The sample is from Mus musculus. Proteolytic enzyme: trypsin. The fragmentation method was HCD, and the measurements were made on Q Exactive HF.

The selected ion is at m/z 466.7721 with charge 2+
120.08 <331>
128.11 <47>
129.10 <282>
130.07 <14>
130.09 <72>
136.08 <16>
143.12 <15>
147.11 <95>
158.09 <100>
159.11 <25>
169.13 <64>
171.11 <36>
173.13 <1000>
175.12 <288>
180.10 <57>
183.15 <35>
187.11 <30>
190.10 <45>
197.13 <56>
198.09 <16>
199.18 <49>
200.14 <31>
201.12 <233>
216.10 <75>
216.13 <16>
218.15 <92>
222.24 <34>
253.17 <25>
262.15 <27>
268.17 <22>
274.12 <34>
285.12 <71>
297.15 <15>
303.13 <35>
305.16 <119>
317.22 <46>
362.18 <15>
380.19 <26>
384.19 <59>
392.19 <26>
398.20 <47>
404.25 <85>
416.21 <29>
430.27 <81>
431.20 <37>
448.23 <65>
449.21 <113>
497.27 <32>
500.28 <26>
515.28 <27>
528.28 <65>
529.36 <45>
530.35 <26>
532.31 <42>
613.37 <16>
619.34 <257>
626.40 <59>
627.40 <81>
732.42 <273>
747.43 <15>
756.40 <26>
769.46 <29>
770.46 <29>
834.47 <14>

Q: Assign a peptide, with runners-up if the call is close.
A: SLLSQSVAK
Certainty: high, 99%

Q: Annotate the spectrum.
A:
- 129.10: y1-H2O+
- 130.09: y1-NH3+
- 143.12: VA-CO internal
- 147.11: y1+
- 159.11: SV-CO internal
- 171.11: VA internal
- 173.13: a2+
- 187.11: SV internal
- 198.09: SQ-H2O internal
- 200.14: y2-H2O+
- 201.12: b2+
- 216.10: SQ internal
- 218.15: y2+
- 285.12: SQS-H2O internal
- 303.13: SQS internal
- 317.22: y3+
- 404.25: y4+
- 416.21: LSQS internal
- 515.28: y5-NH3+
- 532.31: y5+
- 619.34: y6+
- 732.42: y7+

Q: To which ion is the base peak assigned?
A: m/z 173.13 is identified as a2+, representing the first 2 residues (SL), charge 1+, minus CO.

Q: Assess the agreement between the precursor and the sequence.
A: Calc. m/z 466.7742, error -4.5 ppm.

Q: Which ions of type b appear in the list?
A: b2.

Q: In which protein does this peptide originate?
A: Cytochrome b-c1 complex subunit 2, mitochondrial (Uqcrc2, Q9DB77), residues 307 to 315.